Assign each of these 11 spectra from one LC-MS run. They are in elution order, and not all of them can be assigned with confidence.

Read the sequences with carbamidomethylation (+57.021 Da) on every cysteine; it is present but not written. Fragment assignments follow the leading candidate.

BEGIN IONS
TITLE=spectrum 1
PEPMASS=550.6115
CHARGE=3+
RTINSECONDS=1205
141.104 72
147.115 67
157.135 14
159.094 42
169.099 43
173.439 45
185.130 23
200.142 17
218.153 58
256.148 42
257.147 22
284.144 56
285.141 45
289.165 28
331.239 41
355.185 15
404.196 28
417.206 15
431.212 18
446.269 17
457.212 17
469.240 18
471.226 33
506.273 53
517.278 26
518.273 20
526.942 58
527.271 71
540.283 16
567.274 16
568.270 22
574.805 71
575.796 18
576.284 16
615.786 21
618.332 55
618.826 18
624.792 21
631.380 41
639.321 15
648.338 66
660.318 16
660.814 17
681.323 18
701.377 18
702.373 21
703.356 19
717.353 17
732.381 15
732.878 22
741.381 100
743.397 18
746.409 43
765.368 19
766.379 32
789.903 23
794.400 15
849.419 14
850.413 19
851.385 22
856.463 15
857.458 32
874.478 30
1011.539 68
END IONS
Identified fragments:
147.115 y1 +K
218.153 y2 +A
331.239 y3 +I
446.269 y4 +D
631.380 y6 +GK
746.409 y7 +N[Deamidated]
874.478 y8 +Q
1011.539 y9 +H
506.273 y9++
574.805 y10++ +H
648.338 y11++ +F
741.381 y12++ +W
789.903 y13++ +P
526.942 y13+++
169.099 b2 +AP
355.185 b3 +W
639.321 b5 +FH
660.318 b11++
200.142 y2-H2O
856.463 y8-H2O
857.458 y8-NH3
732.381 y12-H2O++
141.104 a2
157.135 internal IA-CO
185.130 internal IA
256.148 internal PW-CO
284.144 internal PW
285.141 internal FH
431.212 internal PWF
159.094 imm(W)
527.271 y13+++ M+1
732.878 y12-H2O++ M+1
ID: APWFHHQN[Deamidated]GKDIAK
Confidence: 0.98
Modifications: deamidation on N8 | Neutral mass: 1648.813 Da

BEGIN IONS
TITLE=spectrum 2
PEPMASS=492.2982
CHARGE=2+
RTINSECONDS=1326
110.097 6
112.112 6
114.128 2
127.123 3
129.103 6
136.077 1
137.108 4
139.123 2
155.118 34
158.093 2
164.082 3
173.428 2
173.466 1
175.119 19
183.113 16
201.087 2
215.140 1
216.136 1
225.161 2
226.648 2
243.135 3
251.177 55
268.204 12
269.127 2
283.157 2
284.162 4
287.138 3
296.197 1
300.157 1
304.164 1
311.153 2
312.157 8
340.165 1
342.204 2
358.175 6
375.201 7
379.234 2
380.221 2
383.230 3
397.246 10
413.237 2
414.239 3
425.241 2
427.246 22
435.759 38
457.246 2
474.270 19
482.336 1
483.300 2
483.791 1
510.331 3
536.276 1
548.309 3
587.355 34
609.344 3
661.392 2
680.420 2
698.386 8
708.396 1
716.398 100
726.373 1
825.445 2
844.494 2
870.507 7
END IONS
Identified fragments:
175.119 y1 +R
304.164 y2 +E
375.201 y3 +A
474.270 y4 +V
587.355 y5 +I
716.398 y6 +E
844.494 y7 +K
268.204 b2 +[Delta:H(2)C(2)]-IK
397.246 b3 +E
510.331 b4 +I
158.093 y1-NH3
287.138 y2-NH3
358.175 y3-NH3
457.246 y4-NH3
698.386 y6-H2O
414.239 y7-NH3++
251.177 b2-NH3
379.234 b3-H2O
380.221 b3-NH3
296.197 b5-H2O++
112.112 a1
482.336 a4
483.300 p-H2O++
483.791 p-NH3++
201.087 internal AE
215.140 internal EI-CO
243.135 internal EI
300.157 internal VAE
342.204 internal EIV
ID: [Delta:H(2)C(2)]-IKEIVAER
Confidence: 0.70
Neutral mass: 982.582 Da

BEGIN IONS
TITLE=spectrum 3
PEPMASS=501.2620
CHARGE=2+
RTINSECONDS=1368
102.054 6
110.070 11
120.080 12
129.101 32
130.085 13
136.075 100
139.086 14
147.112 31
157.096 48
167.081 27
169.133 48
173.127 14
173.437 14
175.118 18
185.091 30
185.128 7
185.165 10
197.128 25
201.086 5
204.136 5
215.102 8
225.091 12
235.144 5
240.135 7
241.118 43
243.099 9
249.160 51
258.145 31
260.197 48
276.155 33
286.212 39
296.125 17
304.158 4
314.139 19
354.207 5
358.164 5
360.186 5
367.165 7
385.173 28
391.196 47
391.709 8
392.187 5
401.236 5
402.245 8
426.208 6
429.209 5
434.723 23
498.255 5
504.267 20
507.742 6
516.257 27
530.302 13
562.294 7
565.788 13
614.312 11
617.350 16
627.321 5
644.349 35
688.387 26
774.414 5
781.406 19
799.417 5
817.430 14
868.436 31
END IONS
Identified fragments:
147.112 y1 +K
276.155 y2 +E
504.267 y4 +ID
617.350 y5 +I
688.387 y6 +A
817.430 y7 +E
185.091 b2 +[Delta:H(2)C(2)]-AS
314.139 b3 +E
385.173 b4 +A
498.255 b5 +I
129.101 y1-H2O
130.085 y1-NH3
258.145 y2-H2O
799.417 y7-H2O
167.081 b2-H2O
296.125 b3-H2O
367.165 b4-H2O
157.096 a2
102.054 imm(E)
ID: [Delta:H(2)C(2)]-ASEAIIDEK
Confidence: 0.85
Modifications: an acetaldehyde adduct on the N-terminus | Neutral mass: 1000.509 Da

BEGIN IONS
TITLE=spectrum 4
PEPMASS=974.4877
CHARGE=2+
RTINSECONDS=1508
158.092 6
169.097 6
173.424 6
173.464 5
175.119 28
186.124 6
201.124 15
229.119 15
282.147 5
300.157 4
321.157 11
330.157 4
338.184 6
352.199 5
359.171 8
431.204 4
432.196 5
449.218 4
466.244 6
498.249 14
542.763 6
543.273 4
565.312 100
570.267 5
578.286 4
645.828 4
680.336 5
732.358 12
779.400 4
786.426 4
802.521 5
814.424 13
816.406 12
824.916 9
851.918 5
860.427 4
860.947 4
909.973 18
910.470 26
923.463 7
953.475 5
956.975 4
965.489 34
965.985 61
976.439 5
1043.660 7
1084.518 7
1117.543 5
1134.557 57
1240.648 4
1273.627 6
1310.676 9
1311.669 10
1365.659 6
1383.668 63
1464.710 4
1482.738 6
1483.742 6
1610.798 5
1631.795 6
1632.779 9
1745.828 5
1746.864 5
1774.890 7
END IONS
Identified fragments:
175.119 y1 +R
338.184 y2 +Y
466.244 y3 +Q
565.312 y4 +V
680.336 y5 +D
779.400 y6 +V
923.463 y8 +GS
1134.557 y10 +PN
645.828 y11++ +R
824.916 y14++ +PAW[Trp->Kynurenin]
860.427 y15++ +A
909.973 y16++ +V
229.119 b2 +EV
300.157 b3 +A
814.424 b7
1383.668 b13
1482.738 b14 +V
1610.798 b15 +Q
158.092 y1-NH3
321.157 y2-NH3
449.218 y3-NH3
1273.627 y11-NH3
732.358 y12-NH3++
1631.795 y14-NH3
816.406 y14-NH3++
851.918 y15-NH3++
282.147 b3-H2O
1365.659 b13-H2O
201.124 a2
786.426 a7
965.489 p-H2O++
965.985 p-NH3++
169.097 internal AP
359.171 internal PAW[Trp->Kynurenin]
910.470 y16++ M+1
1483.742 b14 M+1
ID: EVAPAW[Trp->Kynurenin]RPNGSVDVQYR
Confidence: 0.85
Modifications: oxidation to kynurenine on W6 | Neutral mass: 1946.961 Da

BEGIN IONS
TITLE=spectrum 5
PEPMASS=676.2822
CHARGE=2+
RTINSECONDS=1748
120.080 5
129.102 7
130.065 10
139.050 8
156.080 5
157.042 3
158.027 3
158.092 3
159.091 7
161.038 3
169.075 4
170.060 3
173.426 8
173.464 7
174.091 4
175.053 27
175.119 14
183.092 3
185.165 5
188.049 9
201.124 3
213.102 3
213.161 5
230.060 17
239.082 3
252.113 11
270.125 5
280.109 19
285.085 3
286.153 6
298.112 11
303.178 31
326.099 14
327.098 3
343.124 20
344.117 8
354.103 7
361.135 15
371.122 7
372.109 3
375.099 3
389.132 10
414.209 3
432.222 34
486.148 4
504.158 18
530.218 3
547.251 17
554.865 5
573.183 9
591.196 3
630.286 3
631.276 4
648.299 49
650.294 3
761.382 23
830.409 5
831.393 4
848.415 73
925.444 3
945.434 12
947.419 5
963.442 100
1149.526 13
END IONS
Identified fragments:
175.119 y1 +R
303.178 y2 +Q
432.222 y3 +E
547.251 y4 +D
648.299 y5 +T
761.382 y6 +L
848.415 y7 +S
963.442 y8 +D
1149.526 y9 +W
389.132 b2 +[Acetyl]-CW
504.158 b3 +D
591.196 b4 +S
158.092 y1-NH3
286.153 y2-NH3
414.209 y3-H2O
530.218 y4-NH3
630.286 y5-H2O
631.276 y5-NH3
830.409 y7-H2O
831.393 y7-NH3
945.434 y8-H2O
371.122 b2-H2O
486.148 b3-H2O
573.183 b4-H2O
175.053 a1
361.135 a2
201.124 internal SL
159.091 imm(W)
ID: [Acetyl]-CWDSLTDEQR
Confidence: 0.90
Modifications: acetylation on the N-terminus | Neutral mass: 1350.550 Da

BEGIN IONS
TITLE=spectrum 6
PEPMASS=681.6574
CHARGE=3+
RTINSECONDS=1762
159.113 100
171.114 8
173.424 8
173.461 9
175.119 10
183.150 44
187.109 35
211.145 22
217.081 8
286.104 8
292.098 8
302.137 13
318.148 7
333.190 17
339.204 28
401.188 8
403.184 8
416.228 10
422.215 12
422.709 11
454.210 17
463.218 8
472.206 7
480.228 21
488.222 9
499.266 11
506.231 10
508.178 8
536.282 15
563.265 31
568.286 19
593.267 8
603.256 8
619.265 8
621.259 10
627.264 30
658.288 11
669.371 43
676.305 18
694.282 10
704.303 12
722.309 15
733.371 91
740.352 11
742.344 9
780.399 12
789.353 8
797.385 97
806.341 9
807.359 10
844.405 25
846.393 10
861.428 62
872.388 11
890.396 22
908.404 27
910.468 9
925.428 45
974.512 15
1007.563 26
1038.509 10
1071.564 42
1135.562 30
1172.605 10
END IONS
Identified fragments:
175.119 y1 +R
333.190 y3 +GT
627.264 y5 +MM[Dioxidation]
740.352 y6 +L
925.428 y8 +QG
463.218 y8++
1038.509 y9 +L
1135.562 y10 +P
568.286 y10++
187.109 b2 +SV
302.137 b3 +D
403.184 b4 +T
694.282 b7 +SM[Oxidation]G
807.359 b8 +L
908.404 b9 +T
454.210 y8-H2O++
472.206 b5-H2O
789.353 b8-H2O
844.405 b9-CH4SO
890.396 b9-H2O
159.113 a2
292.098 internal SM[Oxidation]G
318.148 internal M[Oxidation]GL
339.204 internal PLQ
ID: SVDTSM[Oxidation]GLTPLQGLMM[Dioxidation]GTR
Confidence: 0.45
Alternative assignments: SVDTSM[Oxidation]GLTPLQGLM[Dioxidation]MGTR (confidence 0.45)
Neutral mass: 2041.950 Da

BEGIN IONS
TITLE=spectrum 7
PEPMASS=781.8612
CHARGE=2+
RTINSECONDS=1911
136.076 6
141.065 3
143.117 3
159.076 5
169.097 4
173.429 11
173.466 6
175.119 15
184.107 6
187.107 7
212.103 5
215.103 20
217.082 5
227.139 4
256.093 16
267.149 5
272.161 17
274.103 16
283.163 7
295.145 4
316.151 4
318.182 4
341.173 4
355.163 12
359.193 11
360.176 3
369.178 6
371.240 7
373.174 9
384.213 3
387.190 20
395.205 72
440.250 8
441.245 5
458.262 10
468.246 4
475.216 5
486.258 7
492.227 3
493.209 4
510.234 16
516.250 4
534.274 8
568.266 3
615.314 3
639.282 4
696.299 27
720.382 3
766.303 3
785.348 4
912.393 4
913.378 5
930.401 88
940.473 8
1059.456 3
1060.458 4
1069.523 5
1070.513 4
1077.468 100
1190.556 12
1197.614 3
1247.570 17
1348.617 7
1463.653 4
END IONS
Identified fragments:
175.119 y1 +R
395.205 y3 +GY
510.234 y4 +N[Deamidated]
639.282 y5 +E
696.299 y6 +G
930.401 y8 +FS
1077.468 y9 +F
1190.556 y10 +L
1247.570 y11 +G
1348.617 y12 +T
1463.653 y13 +D
215.103 b2 +VD
316.151 b3 +T
373.174 b4 +G
486.258 b5 +L
493.209 y4-NH3
766.303 y7-NH3
912.393 y8-H2O
913.378 y8-NH3
1059.456 y9-H2O
355.163 b4-H2O
468.246 b5-H2O
615.314 b6-H2O
187.107 a2
458.262 a5
141.065 internal TG-H2O
159.076 internal TG
217.082 internal DT
256.093 internal DTG-H2O
267.149 internal FF-CO
272.161 internal TGL
274.103 internal DTG
295.145 internal FF
318.182 internal GLF
387.190 internal DTGL
136.076 imm(Y)
1060.458 y9-H2O M+1
ID: VDTGLFFSGEN[Deamidated]GYR
Confidence: 0.99
Modifications: deamidation on N11 | Neutral mass: 1561.708 Da

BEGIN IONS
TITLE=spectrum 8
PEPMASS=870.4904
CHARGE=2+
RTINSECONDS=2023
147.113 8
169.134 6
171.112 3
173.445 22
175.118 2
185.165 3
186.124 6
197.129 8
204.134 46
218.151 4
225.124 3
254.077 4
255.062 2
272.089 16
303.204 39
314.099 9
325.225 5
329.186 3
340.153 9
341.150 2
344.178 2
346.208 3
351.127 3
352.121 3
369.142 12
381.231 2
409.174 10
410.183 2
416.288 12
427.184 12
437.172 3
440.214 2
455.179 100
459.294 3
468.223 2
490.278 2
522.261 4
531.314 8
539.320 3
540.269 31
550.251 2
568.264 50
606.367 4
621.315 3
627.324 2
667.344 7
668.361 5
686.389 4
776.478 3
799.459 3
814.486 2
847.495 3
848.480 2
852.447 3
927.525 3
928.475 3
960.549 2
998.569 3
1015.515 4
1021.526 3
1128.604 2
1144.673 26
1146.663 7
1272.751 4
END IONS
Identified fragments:
147.113 y1 +K
218.151 y2 +A
346.208 y3 +Q
459.294 y4 +I
606.367 y5 +F
776.478 y7 +GL
847.495 y8 +A
1144.673 y11 +PSL
1272.751 y12 +K
272.089 b2 +[Acetyl]-DN
369.142 b3 +P
1021.526 b10
329.186 y3-NH3
254.077 b2-H2O
255.062 b2-NH3
351.127 b3-H2O
352.121 b3-NH3
341.150 a3
ID: [Acetyl]-DNPVKPSLAGLFIQAK
Confidence: 0.80
Neutral mass: 1738.966 Da

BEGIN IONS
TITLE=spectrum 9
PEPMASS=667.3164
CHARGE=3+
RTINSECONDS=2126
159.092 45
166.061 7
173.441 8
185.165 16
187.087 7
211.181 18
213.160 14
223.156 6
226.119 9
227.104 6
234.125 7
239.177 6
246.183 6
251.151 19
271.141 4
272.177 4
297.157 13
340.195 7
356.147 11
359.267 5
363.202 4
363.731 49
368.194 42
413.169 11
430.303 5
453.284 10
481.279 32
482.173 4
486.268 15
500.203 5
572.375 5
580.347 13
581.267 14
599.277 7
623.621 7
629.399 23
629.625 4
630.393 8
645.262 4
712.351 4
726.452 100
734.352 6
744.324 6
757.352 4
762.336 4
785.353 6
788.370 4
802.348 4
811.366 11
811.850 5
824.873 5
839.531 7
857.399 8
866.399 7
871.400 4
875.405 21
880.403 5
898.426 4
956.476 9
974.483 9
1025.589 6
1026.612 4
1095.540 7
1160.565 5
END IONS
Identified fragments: nothing assigned
ID: no reliable match
Neutral mass: 1998.927 Da

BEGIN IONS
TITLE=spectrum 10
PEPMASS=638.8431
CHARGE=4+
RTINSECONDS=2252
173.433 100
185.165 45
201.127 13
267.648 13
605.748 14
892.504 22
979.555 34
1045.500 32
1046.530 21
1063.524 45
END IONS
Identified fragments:
979.555 y9
201.127 b2 +LS
ID: LSTVNSGN[Deamidated]ITISQKESVGIYAKNK
Confidence: 0.15
Alternative assignments: LSTVN[Deamidated]SGNITISQKESVGIYAKNK (confidence 0.15)
Neutral mass: 2551.343 Da

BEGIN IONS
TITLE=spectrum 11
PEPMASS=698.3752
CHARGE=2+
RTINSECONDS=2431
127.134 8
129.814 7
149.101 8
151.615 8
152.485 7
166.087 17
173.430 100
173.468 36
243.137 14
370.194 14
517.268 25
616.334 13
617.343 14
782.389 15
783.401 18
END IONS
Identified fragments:
166.087 y1 +F
370.194 b3 +[Acetyl]-LVD
517.268 b4 +F
616.334 b5 +V
ID: [Acetyl]-LVDFVTTVLEAF
Confidence: 0.40
Neutral mass: 1394.736 Da

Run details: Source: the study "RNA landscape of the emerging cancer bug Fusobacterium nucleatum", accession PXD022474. The sample analysed here came from Fusobacterium nucleatum subsp. nucleatum ATCC 23726. Proteins alkylated, acetone precipitated and trypsin digested; peptides desalted and analysed by nano LC-MS/MS on an Orbitrap Fusion with PicoView ion source. Recorded for this sample: strain: ATCC 23726. Proteins were subjected to digestion with trypsin. The instrument in this experiment was Orbitrap Fusion; ions were fragmented by HCD.